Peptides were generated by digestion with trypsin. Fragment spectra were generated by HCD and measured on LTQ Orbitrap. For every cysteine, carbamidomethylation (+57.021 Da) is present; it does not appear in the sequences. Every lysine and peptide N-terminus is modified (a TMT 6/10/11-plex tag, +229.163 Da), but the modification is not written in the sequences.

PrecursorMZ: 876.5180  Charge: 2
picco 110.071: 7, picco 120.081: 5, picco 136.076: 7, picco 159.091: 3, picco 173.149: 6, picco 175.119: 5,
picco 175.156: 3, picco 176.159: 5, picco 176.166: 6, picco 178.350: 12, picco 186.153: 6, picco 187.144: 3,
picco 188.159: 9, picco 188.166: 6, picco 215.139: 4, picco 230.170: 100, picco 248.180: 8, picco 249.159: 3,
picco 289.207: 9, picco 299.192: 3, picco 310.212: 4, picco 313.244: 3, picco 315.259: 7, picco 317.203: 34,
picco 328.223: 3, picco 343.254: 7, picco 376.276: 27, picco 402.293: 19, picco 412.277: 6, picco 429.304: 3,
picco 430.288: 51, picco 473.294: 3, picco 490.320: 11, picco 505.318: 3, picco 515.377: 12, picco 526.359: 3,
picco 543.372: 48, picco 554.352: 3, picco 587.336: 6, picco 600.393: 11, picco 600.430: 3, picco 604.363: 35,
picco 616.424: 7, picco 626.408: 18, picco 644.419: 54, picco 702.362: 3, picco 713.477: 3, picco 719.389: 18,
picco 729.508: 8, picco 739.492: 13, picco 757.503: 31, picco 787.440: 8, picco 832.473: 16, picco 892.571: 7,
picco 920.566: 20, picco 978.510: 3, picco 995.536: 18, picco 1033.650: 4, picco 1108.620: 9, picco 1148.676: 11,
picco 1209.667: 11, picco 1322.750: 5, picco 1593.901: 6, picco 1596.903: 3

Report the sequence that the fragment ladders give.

With m/z 876.5180 and charge 2+, the precursor has a neutral mass of 1751.021 Da.

y ladder from the C-terminus, baseline water + proton = 19.018:
y1 376.276: +357.258 = K(+229.16)
y2 490.320: +114.044 = N
y3 604.363: +114.043 = N
y4 719.389: +115.026 = D
y5 832.473: +113.084 = L/I
y6 995.536: +163.063 = Y
y7 1108.620: +113.084 = L/I
y8 1209.667: +101.047 = T
y9 1322.750: +113.083 = L/I
MH+ minus the last y ion: 429.28 = a mass that would fit L/I + S, or T + V, after taking off the terminal +229.16

b series (read from the N-terminus; start 1.007, a proton):
b1 317.203: +316.196 = S with the terminal +229.16
b2 430.288: +113.085 = L/I
b3 543.372: +113.084 = L/I
b4 644.419: +101.047 = T
b5 757.503: +113.084 = L/I
b6 920.566: +163.063 = Y
b7 1033.650: +113.084 = L/I
b8 1148.676: +115.026 = D
What remains between the final b ion and the whole peptide (MH+, less water)? 585.34 = a gap of unknown composition

Result: SLLTLYLDNNK, 1751.023 Da (calculated). The mass differences alone cannot distinguish L from I.

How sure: 0.99
Peak labels:
136.08	Imm-Y
187.14	internal LT-CO
215.14	internal LT
230.17	intact tag
289.21	a1
310.21	internal LLT-H2O
317.20	b1
328.22	internal LLT
376.28	y1
402.29	a2
412.28	b2-H2O
430.29	b2
473.29	y2-NH3
490.32	y2
515.38	a3
543.37	b3
587.34	y3-NH3
604.36	y3
616.42	a4
626.41	b4-H2O
644.42	b4
702.36	y4-NH3
719.39	y4
729.51	a5
739.49	b5-H2O
757.50	b5
832.47	y5
892.57	a6
920.57	b6
978.51	y6-NH3
995.54	y6
1033.65	b7
1108.62	y7
1148.68	b8
1209.67	y8
1322.75	y9